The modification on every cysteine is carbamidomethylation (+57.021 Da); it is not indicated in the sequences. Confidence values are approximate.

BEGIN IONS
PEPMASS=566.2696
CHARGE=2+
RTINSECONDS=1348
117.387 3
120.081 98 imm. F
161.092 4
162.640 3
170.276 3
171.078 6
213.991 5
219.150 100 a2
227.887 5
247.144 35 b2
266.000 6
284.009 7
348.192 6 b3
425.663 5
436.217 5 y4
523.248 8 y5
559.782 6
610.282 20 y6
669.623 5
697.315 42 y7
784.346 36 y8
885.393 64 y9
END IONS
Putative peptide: VFTSSSSSSSR
Confidence: 99%
Formula: C45H74N14O20; Theoretical neutral mass: 1130.5204 Da; Error: +3.8 ppm; Share of listed intensity explained: 88%; Cleavages seen: 6 of 10; Protein: Keratin, type I cytoskeletal 16 (KRT16, P08779); Protein positions: 443-453; Order not fixed by the main ion series: V1-F2, S8-R11

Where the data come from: In terms of species, the sample is from Homo sapiens. The fragmentation method was HCD.